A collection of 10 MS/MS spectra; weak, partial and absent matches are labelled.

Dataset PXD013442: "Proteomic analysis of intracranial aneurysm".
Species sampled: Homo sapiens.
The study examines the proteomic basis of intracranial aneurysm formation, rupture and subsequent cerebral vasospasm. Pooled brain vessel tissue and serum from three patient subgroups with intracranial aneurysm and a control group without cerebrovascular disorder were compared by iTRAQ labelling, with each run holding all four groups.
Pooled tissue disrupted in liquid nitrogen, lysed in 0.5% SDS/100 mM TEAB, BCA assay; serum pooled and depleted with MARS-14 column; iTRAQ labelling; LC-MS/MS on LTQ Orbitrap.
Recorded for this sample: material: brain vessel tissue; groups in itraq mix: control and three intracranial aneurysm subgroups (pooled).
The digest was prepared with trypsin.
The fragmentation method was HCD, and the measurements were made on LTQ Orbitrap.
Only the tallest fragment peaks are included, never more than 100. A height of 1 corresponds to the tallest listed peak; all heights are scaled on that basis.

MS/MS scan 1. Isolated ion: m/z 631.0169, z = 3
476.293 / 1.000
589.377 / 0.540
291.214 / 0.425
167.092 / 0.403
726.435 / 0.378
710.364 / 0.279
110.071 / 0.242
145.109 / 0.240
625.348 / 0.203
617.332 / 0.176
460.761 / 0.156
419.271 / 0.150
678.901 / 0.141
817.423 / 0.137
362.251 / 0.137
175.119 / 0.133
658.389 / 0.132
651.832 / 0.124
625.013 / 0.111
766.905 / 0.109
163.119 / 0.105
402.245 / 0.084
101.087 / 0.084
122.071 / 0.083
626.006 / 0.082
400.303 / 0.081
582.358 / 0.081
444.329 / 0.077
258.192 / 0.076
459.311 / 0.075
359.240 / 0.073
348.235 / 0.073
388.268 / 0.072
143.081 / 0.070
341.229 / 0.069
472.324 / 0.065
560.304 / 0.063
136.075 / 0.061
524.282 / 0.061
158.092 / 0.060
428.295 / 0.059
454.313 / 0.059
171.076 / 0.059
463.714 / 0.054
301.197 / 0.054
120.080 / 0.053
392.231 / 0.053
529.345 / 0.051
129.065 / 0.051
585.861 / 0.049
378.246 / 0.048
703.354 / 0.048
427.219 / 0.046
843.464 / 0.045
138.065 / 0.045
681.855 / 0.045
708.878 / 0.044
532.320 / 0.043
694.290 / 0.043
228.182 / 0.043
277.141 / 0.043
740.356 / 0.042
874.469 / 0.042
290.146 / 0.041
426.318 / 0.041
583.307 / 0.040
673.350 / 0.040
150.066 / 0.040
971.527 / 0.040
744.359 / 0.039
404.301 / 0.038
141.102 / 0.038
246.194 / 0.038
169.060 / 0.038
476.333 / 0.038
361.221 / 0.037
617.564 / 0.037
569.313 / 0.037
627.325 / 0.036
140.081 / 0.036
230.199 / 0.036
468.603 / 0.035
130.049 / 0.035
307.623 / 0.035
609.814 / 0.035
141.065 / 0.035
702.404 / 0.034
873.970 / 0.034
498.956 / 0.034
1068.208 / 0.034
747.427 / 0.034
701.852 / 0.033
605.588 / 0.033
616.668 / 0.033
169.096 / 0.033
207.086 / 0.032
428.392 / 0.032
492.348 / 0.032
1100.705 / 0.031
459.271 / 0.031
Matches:
1) (itraq4)-LTIGEGQQH(cam)HLGGAK(itraq4) | 75%
2) anything else | 25%
Fragment ions:
y1: 291.21
y2: 362.25
y3: 419.27
y4: 476.29
y5: 589.38
y6: 726.44
y7^2+: 460.76
y10^2+: 617.33
y11^2+: 681.86
y12^2+: 710.36
y13^2+: 766.91
y14^2+: 817.42
b1: 258.19
b2: 359.24
b3: 472.32
b4: 529.35
b5: 658.39
b7: 843.46
b8: 971.53
b9^2+: 583.31
b10^2+: 651.83
y3-17: 402.25
y4-17: 459.27
y12-17^2+: 701.85
b2-18: 341.23
b3-18: 454.31
a1: 230.20
a3: 444.33
prec-18^3+: 625.01
internal GA: 129.07
imm. H: 110.07
tag ion: 145.11
prec-18^3+ isotope: 625.35

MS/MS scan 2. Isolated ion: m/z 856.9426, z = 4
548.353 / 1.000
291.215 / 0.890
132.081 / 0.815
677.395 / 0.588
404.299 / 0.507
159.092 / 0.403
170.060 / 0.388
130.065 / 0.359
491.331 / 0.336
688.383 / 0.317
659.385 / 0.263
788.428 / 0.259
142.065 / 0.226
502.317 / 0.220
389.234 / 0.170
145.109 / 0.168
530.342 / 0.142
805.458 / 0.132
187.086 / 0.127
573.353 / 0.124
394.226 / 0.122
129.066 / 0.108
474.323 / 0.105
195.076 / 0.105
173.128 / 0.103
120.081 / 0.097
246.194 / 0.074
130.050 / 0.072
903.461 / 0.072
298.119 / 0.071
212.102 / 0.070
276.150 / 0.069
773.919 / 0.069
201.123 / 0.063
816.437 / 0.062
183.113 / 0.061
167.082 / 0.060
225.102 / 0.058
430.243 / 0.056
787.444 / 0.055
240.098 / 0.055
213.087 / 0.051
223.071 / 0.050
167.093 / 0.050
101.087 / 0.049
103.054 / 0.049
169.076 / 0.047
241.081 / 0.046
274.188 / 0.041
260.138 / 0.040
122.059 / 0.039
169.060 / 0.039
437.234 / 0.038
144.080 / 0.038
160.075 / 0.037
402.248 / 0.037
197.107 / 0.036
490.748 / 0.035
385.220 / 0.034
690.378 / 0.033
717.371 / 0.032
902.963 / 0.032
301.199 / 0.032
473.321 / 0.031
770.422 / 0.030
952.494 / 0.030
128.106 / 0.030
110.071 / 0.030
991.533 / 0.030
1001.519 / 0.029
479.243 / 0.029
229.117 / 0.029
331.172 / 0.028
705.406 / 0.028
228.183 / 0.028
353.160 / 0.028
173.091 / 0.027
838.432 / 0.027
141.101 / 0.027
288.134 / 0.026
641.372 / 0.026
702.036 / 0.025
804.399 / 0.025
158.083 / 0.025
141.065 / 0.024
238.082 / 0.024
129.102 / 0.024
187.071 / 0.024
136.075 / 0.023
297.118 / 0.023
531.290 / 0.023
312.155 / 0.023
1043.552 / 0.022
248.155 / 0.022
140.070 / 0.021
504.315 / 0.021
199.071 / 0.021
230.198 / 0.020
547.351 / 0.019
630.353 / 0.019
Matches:
1) (itraq4)-MLLADQGQSWK(itraq4)EEVVTVETWQEGSLK(itraq4) via the M+1 peak | 90%
Chemical formula: C144[13C]9H243N36[15N]3O47S
Calculated monoisotopic mass: 3422.7757 Da
Fragment ions:
y1: 291.22
y2: 404.30
y3: 491.33
y4: 548.35
y5: 677.40
y6: 805.46
y7: 991.53
b1: 276.15
b2: 389.23
b3: 502.32
b4: 573.35
b5: 688.38
b6: 816.44
b8: 1001.52
b11^2+: 773.92
b12^2+: 838.43
b13^2+: 902.96
b14^2+: 952.49
y1-17: 274.19
y3-18: 473.32
y4-18: 530.34
y5-18: 659.39
y6-18: 787.44
y6-17: 788.43
y6-18^2+: 394.23
b16-18^2+: 1043.55
a1: 248.16
a3: 474.32
internal VT-28: 173.13
internal VT-18: 183.11
internal AD: 187.07
internal VT: 201.12
internal EV: 229.12
internal TW-28: 260.14
internal TW: 288.13
internal K(itraq4)E: 402.25
internal K(itraq4)EE: 531.29
internal K(itraq4)EEV: 630.35
internal WK(itraq4)EE: 717.37
imm. W: 159.09
tag ion: 145.11
b13^2+ isotope: 903.46

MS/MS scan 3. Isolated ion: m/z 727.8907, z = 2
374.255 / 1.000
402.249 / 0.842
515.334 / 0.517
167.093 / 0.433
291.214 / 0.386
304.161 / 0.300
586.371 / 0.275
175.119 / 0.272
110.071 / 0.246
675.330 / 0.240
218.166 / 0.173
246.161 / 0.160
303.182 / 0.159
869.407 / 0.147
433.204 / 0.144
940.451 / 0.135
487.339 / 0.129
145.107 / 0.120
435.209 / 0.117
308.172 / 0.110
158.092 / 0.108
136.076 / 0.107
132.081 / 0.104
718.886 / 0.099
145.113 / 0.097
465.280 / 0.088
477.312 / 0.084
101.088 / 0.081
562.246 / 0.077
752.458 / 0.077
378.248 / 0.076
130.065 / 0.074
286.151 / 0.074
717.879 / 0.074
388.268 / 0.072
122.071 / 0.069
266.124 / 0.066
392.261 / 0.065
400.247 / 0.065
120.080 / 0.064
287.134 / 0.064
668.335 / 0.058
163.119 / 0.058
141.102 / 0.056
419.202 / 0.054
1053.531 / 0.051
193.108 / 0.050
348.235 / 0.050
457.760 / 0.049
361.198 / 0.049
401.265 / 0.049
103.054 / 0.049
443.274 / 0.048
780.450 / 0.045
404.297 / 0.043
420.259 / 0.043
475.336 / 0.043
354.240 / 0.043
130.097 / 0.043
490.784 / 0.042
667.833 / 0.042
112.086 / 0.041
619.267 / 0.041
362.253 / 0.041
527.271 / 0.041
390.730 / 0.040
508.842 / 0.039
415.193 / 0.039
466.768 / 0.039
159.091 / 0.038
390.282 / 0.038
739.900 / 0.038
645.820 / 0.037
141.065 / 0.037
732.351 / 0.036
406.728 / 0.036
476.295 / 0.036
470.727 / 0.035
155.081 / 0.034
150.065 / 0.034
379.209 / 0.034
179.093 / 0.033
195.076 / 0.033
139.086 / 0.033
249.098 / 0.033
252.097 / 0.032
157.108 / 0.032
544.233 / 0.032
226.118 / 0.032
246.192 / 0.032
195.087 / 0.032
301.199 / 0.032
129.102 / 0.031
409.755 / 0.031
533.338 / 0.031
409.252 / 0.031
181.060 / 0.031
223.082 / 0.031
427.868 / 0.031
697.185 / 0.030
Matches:
1) (itraq4)-TGVLAH(cam)LEEER | 75%
2) anything else | 25%
Fragment ions:
y1: 175.12
y2: 304.16
y3: 433.20
y4: 562.25
y5: 675.33
y6: 869.41
y6^2+: 435.21
y7: 940.45
y7^2+: 470.73
y8: 1053.53
y8^2+: 527.27
b1: 246.16
b2: 303.18
b3: 402.25
b4: 515.33
b5: 586.37
b6: 780.45
b6^2+: 390.73
y1-18: 157.11
y1-17: 158.09
y2-18: 286.15
y2-17: 287.13
y3-18: 415.19
y4-18: 544.23
a1: 218.17
a3: 374.26
a4: 487.34
a6: 752.46
prec-18^2+: 718.89
internal AH(cam): 266.12
internal H(cam)L: 308.17
internal LAH(cam): 379.21
imm. H: 110.07
imm. R-17: 112.09

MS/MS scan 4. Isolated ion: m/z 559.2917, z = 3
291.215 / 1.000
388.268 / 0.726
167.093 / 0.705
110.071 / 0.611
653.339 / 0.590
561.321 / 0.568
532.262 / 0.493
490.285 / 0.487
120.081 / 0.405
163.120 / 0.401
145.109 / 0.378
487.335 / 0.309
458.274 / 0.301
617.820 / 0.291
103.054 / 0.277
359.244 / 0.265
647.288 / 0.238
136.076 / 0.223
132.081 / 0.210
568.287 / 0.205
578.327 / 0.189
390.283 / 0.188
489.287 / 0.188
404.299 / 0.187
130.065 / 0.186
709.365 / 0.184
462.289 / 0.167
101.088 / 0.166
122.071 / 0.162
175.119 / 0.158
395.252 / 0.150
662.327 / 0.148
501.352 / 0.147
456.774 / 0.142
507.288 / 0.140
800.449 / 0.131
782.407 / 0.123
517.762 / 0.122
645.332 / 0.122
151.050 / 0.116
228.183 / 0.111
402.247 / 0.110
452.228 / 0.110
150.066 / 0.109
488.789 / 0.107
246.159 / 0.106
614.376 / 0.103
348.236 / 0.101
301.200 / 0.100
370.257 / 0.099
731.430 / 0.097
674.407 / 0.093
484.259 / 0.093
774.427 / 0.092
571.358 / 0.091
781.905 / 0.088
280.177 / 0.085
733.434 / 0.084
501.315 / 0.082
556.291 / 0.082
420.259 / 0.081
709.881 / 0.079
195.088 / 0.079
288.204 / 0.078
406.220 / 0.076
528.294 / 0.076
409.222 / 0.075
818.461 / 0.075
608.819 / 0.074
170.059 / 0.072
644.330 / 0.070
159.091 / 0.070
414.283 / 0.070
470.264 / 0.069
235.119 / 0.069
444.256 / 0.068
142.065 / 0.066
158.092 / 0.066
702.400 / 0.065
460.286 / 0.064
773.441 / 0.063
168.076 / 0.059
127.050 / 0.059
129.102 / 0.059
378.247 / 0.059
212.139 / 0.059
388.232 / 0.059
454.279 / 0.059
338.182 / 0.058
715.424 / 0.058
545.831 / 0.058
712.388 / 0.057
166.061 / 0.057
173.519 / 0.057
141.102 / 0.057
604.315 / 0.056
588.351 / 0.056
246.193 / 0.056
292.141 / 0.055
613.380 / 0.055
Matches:
1) (itraq4)-VVDLMAH(cam)MASK(itraq4)E | 40%
2) anything else | 60%
Fragment ions:
y2: 420.26
y3: 507.29
y4: 578.33
y5: 709.37
y6^2+: 452.23
b3: 458.27
b4: 571.36
b5: 702.40
b6: 773.44
b7^2+: 484.26
y2-18: 402.25
a5: 674.41
imm. H: 110.07
tag ion: 145.11

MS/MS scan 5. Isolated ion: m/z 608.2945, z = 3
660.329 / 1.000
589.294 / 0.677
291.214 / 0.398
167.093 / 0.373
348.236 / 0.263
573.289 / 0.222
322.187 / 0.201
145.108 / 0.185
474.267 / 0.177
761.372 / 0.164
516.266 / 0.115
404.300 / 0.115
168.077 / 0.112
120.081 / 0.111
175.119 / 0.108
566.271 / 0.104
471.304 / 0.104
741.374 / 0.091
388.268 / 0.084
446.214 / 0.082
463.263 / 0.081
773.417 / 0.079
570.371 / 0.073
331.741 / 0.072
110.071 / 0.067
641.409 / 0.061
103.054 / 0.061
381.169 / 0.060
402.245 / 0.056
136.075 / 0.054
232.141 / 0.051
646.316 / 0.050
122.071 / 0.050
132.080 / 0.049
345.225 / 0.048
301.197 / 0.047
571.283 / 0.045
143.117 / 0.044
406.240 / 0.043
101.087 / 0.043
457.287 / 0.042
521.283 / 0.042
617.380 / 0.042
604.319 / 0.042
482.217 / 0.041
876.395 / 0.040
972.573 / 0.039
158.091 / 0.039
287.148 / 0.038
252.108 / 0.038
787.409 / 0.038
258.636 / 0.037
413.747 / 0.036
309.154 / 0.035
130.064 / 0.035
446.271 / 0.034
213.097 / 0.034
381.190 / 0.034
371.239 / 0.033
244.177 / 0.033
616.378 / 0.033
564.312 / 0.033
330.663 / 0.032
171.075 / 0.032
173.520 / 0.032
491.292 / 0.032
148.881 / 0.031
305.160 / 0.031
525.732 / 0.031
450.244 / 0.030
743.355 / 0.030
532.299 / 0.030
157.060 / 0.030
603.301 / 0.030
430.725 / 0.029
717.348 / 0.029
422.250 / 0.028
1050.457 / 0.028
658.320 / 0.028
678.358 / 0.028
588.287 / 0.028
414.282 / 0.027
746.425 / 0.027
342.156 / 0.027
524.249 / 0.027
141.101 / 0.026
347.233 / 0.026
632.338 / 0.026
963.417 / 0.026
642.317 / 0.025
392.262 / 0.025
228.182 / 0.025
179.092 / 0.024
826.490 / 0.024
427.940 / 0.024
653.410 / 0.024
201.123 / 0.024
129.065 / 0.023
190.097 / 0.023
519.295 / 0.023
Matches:
1) (itraq4)-SLEDALSSDTSGH(cam)FR | 85%
2) anything else | 15%
Chemical formula: C73[13C]3H119N22[15N]O29
Calculated monoisotopic mass: 1821.8615 Da
Fragment ions:
y1: 175.12
y2: 322.19
y3: 516.27
y3^2+: 258.64
y4: 573.29
y4^2+: 287.15
y5^2+: 330.66
y6: 761.37
y6^2+: 381.19
y7: 876.40
y8: 963.42
y8^2+: 482.22
y9: 1050.46
y9^2+: 525.73
b1: 232.14
b2: 345.23
b3: 474.27
b4: 589.29
b5: 660.33
b6: 773.42
y1-17: 158.09
y2-17: 305.16
y6-18: 743.36
b4-18: 571.28
b5-18: 642.32
a3: 446.27
a5: 632.34
internal LS: 201.12
internal GH(cam): 252.11
internal H(cam)F: 342.16
imm. H: 110.07
imm. F: 120.08
tag ion: 145.11

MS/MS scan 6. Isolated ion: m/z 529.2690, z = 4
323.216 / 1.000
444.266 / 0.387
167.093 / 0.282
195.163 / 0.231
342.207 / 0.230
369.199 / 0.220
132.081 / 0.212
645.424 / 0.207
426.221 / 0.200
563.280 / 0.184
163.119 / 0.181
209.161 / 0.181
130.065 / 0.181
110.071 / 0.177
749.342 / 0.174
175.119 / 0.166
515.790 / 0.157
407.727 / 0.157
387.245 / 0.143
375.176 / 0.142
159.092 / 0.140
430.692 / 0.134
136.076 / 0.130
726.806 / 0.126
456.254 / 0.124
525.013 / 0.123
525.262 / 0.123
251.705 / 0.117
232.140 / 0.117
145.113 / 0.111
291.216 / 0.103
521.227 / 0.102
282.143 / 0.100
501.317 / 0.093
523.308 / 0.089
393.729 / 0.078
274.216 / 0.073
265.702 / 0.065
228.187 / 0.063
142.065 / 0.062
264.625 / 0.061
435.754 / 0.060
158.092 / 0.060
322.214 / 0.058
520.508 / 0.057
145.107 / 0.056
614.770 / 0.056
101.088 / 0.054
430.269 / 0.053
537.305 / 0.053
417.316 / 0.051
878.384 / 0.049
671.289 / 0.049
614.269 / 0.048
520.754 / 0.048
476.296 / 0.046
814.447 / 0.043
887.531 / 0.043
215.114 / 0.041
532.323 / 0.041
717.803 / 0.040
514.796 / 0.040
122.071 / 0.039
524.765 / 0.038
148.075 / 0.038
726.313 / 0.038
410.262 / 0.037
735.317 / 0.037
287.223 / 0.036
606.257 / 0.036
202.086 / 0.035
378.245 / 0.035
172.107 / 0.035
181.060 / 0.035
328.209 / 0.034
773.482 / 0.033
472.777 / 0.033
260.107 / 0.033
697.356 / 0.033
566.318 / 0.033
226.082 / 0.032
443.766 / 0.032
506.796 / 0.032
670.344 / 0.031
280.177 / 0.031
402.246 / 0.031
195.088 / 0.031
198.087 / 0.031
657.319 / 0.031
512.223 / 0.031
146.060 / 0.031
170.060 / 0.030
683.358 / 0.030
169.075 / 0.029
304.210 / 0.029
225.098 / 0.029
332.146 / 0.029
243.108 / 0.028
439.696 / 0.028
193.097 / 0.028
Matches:
1) (itraq4)-K(itraq4)IDQNWYEGEHH(cam)GR | 40%
2) (itraq4)-K(itraq4)IDQNWYEGEH(cam)HGR | 35%
3) anything else | 25%
The fragments leave the site open.
Fragment ions, taking the likeliest candidate:
y1: 175.12
y2: 232.14
y3: 426.22
y4: 563.28
y4^2+: 282.14
y6: 749.34
y6^2+: 375.18
y7: 878.38
y7^2+: 439.70
y8^2+: 521.23
y9^2+: 614.27
y10^2+: 671.29
y11^2+: 735.32
b1^2+: 209.16
b2^2+: 265.70
b3: 645.42
b3^2+: 323.22
b4: 773.48
b4^2+: 387.25
b5: 887.53
b5^2+: 444.27
b6^2+: 537.31
b8^2+: 683.36
y1-17: 158.09
y2-17: 215.11
y7-18^2+: 430.69
y8-18^2+: 512.22
y11-18^2+: 726.31
y11-17^2+: 726.81
b5-17^2+: 435.75
prec-18^4+: 524.77
prec-17^4+: 525.01
internal QN: 243.11
internal HH(cam): 332.15
imm. H: 110.07
imm. Y: 136.08
imm. W: 159.09
prec-17^4+ isotope: 525.26
y9^2+ isotope: 614.77

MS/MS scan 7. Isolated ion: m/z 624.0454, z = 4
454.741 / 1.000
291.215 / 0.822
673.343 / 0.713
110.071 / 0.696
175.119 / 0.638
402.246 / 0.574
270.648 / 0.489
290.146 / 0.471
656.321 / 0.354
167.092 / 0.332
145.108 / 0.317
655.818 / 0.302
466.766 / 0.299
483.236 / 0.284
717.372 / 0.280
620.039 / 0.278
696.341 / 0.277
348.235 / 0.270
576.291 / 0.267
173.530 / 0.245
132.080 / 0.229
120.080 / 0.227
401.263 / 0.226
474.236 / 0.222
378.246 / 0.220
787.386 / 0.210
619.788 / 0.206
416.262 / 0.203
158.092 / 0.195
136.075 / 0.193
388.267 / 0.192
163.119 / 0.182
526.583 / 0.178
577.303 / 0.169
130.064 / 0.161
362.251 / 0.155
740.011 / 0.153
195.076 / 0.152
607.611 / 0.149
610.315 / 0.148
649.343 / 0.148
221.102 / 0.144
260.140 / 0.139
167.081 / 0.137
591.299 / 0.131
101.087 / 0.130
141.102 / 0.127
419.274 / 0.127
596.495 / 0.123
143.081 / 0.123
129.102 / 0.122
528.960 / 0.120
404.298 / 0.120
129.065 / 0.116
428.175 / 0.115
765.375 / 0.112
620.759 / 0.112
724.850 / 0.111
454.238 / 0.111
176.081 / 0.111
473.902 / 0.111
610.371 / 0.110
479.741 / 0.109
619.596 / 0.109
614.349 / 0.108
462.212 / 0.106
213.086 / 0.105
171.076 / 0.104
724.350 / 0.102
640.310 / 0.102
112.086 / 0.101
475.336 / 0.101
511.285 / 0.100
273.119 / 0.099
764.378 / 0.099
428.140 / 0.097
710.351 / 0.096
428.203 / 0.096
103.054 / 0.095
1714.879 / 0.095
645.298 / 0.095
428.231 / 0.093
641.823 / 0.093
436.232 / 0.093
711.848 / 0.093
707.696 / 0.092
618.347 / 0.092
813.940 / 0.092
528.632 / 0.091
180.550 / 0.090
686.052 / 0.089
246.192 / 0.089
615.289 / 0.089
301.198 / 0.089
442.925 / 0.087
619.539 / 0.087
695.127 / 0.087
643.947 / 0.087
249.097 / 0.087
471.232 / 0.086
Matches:
1) (itraq4)-DGFK(itraq4)GDLC(cam)EHEENPC(cam)QLR via the M+1 peak | 99%
Chemical formula: C98[13C]6H162N30[15N]2O35S2
Calculated monoisotopic mass: 2491.1464 Da
Fragment ions:
y1: 175.12
y3: 416.26
y4: 576.29
y5: 673.34
y6: 787.39
b1: 260.14
b6^2+: 454.74
b7^2+: 511.29
b8^2+: 591.30
b9^2+: 655.82
b10^2+: 724.35
b10^3+: 483.24
y1-17: 158.09
y5-17: 656.32
a3: 436.23
prec-17^4+: 619.54
imm. H: 110.07
imm. R-17: 112.09
imm. F: 120.08
tag ion: 145.11
prec-17^4+ isotope: 619.79
prec-17^4+ 2nd isotope: 620.04
b10^2+ isotope: 724.85

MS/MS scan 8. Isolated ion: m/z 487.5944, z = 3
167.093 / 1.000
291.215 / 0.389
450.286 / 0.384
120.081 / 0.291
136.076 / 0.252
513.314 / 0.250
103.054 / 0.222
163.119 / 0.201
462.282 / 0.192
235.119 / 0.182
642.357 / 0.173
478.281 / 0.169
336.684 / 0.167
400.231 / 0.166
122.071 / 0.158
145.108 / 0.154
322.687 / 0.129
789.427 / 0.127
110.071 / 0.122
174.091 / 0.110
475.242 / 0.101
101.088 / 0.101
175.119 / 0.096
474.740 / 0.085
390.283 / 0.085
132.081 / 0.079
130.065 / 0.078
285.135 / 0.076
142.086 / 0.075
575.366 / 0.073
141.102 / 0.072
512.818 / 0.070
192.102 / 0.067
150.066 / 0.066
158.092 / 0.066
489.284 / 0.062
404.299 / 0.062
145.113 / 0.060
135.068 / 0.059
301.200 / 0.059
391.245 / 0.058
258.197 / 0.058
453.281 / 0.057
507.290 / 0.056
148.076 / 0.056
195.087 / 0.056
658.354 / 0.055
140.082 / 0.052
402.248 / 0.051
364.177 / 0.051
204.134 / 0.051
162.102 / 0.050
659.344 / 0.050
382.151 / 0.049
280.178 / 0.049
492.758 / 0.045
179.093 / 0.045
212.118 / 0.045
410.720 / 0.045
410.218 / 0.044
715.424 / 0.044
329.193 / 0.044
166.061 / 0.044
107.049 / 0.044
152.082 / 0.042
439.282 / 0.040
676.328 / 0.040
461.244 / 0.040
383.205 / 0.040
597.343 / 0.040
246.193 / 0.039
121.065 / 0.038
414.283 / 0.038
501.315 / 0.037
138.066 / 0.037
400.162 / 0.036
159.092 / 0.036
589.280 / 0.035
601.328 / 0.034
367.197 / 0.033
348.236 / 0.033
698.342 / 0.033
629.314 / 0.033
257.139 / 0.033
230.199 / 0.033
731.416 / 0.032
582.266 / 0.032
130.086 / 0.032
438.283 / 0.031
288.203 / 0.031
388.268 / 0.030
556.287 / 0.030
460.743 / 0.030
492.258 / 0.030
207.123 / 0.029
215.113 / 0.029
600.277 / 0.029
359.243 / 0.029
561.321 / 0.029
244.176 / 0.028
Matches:
1) (itraq4)-LGYH(cam)FELAGPR | 90%
Chemical formula: C65[13C]3H101N18[15N]O17
Calculated monoisotopic mass: 1459.7694 Da
Fragment ions:
y1: 175.12
y3: 329.19
y4: 400.23
y5: 513.31
y6: 642.36
y7: 789.43
y8^2+: 492.26
b1: 258.20
b3: 478.28
b4^2+: 336.68
b5^2+: 410.22
b6^2+: 474.74
y1-17: 158.09
y4-17: 383.21
a1: 230.20
a3: 450.29
internal FELA: 461.24
imm. H: 110.07
imm. F: 120.08
imm. Y: 136.08
tag ion: 145.11
b5^2+ isotope: 410.72
b6^2+ isotope: 475.24

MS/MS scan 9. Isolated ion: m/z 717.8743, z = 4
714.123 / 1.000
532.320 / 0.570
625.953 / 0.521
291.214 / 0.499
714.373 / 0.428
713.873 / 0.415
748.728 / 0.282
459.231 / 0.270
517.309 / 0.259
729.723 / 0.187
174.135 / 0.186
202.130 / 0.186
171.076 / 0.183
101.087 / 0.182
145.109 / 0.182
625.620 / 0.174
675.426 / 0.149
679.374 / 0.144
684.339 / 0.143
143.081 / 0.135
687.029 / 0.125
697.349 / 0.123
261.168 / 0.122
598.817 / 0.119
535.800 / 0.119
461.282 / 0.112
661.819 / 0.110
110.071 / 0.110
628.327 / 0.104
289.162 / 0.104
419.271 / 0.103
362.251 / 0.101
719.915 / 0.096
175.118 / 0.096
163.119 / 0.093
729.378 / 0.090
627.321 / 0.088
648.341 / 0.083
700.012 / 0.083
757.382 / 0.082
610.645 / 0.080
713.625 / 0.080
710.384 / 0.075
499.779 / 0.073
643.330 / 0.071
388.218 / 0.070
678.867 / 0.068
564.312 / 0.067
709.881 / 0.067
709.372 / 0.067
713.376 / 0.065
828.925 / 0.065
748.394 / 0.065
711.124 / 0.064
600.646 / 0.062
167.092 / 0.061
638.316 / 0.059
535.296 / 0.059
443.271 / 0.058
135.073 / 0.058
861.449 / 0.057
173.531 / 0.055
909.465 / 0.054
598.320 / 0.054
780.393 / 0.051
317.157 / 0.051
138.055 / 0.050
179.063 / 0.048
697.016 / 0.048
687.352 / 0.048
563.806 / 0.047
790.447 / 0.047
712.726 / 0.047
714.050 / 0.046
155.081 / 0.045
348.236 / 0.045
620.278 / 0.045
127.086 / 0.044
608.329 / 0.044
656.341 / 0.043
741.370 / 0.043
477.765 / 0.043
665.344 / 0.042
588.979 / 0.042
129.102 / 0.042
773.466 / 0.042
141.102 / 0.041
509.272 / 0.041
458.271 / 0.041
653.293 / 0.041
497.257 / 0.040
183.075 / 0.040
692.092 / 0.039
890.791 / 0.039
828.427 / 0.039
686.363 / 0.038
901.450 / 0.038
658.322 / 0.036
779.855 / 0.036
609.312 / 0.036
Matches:
1) (itraq4)-GSP(ox)GPAGP(ox)K(itraq4)GSP(ox)GEAGRP(ox)GEAGLP(ox)GAK(itraq4) | 75%
2) anything else | 25%
Fragment ions:
y1: 291.21
y2: 362.25
y3: 419.27
y4: 532.32
y7: 773.47
y13^2+: 678.87
y16^2+: 828.43
y18^3+: 600.65
b1: 202.13
b2: 289.16
b4: 459.23
b6: 627.32
b7: 684.34
b9^2+: 535.30
b10^2+: 563.81
b6-18: 609.31
b11-18^2+: 598.32
b11-17^2+: 598.82
a1: 174.14
a2: 261.17
prec-18^4+: 713.38
prec-17^4+: 713.63
internal GP(ox)K(itraq4): 443.27
tag ion: 145.11
y16^2+ isotope: 828.93

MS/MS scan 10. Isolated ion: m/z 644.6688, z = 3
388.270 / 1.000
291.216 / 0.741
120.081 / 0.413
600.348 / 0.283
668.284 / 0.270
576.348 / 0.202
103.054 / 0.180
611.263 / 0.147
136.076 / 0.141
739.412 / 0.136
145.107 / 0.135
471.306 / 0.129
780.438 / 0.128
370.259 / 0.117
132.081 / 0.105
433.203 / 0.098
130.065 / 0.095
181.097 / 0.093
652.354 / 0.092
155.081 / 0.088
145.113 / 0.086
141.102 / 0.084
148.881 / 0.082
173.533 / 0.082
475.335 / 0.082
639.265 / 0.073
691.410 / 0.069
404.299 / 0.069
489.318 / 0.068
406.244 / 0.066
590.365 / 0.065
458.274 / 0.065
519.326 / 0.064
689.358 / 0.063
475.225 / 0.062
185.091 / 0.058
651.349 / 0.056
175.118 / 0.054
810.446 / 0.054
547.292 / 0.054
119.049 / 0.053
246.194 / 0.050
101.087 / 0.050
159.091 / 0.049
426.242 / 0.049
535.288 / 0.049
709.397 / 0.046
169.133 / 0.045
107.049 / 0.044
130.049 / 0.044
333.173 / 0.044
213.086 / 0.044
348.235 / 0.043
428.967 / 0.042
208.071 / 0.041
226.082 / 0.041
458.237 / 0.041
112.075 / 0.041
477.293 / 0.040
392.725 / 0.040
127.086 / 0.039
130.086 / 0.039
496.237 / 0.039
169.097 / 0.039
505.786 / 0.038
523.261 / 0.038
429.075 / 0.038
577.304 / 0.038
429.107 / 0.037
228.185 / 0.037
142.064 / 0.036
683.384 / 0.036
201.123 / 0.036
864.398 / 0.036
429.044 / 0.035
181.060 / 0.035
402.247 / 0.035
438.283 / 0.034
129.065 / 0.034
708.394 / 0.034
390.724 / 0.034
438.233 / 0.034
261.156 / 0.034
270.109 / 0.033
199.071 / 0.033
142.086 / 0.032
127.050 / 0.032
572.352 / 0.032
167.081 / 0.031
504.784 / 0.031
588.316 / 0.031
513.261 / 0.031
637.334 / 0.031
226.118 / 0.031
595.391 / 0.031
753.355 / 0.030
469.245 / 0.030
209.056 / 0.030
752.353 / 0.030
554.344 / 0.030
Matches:
1) (itraq4)-GMYDGPVFDLTTTPK(itraq4) via the M+2 peak | 99%
Chemical formula: C82[13C]6H136N18[15N]2O26S
Calculated monoisotopic mass: 1928.9797 Da
Fragment ions:
y1: 291.22
y2: 388.27
y3: 489.32
y4: 590.37
y5: 691.41
b2: 333.17
b3: 496.24
b4: 611.26
b5: 668.28
b7: 864.40
y2-18: 370.26
y3-18: 471.31
y4-18: 572.35
internal DGP: 270.11
imm. F: 120.08
imm. Y: 136.08